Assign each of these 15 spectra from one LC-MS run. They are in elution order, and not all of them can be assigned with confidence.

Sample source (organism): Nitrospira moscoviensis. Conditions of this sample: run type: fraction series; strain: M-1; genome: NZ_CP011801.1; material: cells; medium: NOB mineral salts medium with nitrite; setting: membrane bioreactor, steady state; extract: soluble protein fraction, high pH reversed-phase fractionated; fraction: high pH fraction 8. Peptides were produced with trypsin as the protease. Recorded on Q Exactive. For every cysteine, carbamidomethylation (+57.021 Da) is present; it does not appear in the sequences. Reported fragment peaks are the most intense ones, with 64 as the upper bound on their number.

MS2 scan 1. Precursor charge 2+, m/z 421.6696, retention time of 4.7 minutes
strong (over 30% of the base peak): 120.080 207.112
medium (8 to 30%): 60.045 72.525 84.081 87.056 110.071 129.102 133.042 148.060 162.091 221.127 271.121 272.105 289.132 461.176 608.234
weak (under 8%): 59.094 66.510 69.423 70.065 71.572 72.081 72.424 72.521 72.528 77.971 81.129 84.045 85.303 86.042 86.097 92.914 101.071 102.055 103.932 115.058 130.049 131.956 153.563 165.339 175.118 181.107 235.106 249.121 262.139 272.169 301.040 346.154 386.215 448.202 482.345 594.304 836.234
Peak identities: none made
Candidate: unknown
Observed mass: 841.325 Da

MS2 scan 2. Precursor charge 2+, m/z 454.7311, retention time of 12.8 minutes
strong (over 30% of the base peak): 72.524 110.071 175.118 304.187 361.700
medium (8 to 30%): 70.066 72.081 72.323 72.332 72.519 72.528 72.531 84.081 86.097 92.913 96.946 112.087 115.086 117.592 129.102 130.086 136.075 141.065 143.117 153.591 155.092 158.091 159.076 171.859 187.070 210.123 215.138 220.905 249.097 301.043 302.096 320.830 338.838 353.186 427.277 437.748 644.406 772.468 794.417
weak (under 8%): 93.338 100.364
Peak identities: none made
Candidate: unassigned
Observed mass: 907.448 Da

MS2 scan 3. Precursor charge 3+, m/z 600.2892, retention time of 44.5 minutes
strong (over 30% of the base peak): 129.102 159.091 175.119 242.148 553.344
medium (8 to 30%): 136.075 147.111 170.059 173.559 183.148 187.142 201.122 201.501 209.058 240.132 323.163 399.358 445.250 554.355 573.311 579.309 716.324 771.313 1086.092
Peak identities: none made
Candidate: not identified
Observed mass: 1797.846 Da

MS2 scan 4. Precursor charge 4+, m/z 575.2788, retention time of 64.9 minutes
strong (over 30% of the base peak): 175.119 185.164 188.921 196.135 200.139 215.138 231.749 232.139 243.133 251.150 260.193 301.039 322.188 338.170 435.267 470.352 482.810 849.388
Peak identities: none made
Candidate: no reliable match
Observed mass: 2297.086 Da

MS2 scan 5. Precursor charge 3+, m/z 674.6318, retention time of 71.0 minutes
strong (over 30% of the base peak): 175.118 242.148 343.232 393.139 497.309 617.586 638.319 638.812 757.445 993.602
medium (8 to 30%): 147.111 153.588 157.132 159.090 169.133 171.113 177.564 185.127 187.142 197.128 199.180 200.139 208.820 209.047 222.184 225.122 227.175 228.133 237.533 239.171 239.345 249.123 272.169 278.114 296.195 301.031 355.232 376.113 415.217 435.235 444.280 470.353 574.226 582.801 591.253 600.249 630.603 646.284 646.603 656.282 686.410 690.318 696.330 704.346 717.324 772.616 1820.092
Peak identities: none made
Candidate: none found
Observed mass: 2020.874 Da

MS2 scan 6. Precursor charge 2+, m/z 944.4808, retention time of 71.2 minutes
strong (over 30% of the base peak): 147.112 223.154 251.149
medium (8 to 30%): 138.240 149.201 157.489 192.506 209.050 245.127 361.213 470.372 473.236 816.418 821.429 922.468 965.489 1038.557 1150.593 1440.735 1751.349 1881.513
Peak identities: none made
Candidate: no confident match
Observed mass: 1886.947 Da

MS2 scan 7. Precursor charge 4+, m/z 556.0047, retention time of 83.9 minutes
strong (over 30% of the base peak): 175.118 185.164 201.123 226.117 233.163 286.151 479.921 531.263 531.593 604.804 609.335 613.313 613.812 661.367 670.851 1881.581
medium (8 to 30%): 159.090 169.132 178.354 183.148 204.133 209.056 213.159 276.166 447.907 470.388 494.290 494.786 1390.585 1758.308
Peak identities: none made
Candidate: unassigned
Observed mass: 2219.990 Da

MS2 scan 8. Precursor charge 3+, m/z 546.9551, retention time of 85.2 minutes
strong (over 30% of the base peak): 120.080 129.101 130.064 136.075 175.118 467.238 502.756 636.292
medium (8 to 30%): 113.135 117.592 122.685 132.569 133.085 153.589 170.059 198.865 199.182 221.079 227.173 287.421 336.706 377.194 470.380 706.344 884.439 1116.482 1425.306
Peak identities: none made
Candidate: unidentified
Observed mass: 1637.843 Da

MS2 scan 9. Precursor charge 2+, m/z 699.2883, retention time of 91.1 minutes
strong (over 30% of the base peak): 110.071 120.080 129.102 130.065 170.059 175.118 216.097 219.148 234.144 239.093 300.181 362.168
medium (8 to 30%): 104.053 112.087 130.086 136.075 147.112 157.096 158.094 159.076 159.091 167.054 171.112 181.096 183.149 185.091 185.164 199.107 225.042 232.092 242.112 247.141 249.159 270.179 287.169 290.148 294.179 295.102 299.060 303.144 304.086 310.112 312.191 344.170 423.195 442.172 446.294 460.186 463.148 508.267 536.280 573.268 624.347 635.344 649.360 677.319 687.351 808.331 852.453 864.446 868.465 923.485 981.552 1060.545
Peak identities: none made
Candidate: not identified
Observed mass: 1396.562 Da

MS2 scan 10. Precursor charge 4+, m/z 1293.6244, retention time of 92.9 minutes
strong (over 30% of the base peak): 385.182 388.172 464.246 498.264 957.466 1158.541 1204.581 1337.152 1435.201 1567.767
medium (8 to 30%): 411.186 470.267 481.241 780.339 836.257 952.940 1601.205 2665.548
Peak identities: none made
Candidate: none found
Observed mass: 5170.468 Da

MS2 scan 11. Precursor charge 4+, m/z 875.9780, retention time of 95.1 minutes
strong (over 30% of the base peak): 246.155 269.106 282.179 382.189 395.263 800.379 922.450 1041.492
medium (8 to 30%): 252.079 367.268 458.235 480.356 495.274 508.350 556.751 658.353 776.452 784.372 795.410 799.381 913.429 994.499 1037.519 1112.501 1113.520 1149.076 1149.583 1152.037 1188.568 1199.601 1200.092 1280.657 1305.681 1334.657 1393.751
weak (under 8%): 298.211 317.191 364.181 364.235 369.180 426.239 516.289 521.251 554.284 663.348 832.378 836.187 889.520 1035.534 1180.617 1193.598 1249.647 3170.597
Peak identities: none made
Candidate: no peptide assigned
Observed mass: 3499.883 Da
A peptide near this m/z would explain some peaks: MHLIPLALLVTPNVHEAQQLSGVEIHSLPDAR (4+), giving y2 246.16, b2 269.11, b3 382.19, y4 458.24, b4 495.27, y6 658.35, b7 776.45, y7 795.41, y12 1280.66, y13 1393.75

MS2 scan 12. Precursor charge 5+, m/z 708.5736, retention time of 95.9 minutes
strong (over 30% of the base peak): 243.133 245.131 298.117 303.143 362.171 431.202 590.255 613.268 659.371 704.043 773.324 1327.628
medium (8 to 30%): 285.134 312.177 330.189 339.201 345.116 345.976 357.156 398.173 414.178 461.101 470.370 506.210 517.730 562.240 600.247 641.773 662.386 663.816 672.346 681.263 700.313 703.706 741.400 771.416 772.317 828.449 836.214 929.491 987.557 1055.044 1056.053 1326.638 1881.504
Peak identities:
y2 +HR 312.18
y5 +PLH 659.37
y5^2 330.19
y8 +SQL 987.56
y18^2 1055.04
y18^3 703.71
y19^3 +L 741.40
b3-H2O 339.20
y18^3 13C 704.04
Candidate: DLKDGIAASGFLELPMQVDHSITLSQLPLHHR
Estimated probability: 60%
Next best: none of these (confidence 40%)
Observed mass: 3537.832 Da

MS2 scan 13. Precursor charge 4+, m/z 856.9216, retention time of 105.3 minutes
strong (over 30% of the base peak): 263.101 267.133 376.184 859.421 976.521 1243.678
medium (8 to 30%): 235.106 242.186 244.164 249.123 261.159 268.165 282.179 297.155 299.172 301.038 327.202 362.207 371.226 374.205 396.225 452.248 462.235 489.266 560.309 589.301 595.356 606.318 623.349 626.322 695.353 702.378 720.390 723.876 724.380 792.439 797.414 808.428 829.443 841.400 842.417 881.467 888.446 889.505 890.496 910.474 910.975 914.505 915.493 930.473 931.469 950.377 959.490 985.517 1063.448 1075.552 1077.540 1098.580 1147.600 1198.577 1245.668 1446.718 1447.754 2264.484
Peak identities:
y2 +FT 267.13
b2 +LK 242.19
b3 +E 371.23
b9 985.52
b13^2 723.88
b16^2 +PLY 910.47
y2-H2O 249.12
y3-H2O 362.21
b13^2 13C 724.38
b16^2 13C 910.98
Candidate: LKETSPESLKDFAPLYYGFMNEFHSLLFT
Estimated probability: 60%
Next best: none of these (confidence 40%)
Observed mass: 3423.657 Da
Another precursor seems to contribute: DFLVNLPAQVGGLPAVPAIGWTFGK (3+), giving b2 263.10, b3 376.18, y4 452.25, b5 589.30, y6 695.35, b6 702.38, y7 808.43, y9 976.52, y12 1243.68

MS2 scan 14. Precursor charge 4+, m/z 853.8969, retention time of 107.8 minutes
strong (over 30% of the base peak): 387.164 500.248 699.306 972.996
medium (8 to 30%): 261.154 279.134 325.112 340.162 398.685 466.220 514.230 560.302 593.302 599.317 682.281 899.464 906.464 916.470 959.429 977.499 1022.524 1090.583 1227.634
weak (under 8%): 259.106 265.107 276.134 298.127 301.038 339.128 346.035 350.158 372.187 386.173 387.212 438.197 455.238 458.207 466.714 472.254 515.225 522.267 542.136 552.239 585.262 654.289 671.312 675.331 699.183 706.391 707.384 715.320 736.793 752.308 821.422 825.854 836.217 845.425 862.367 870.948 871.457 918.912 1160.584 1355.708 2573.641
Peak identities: none made
Candidate: no confident match
Observed mass: 3411.558 Da

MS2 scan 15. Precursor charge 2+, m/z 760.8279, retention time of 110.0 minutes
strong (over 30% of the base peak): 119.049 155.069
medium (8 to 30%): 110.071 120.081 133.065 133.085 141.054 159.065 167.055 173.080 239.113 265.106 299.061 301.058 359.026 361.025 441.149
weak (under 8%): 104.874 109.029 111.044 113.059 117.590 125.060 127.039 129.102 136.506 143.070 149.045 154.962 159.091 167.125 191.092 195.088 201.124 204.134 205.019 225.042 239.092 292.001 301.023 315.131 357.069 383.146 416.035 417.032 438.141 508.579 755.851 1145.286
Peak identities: none made
Candidate: not identified
Observed mass: 1519.641 Da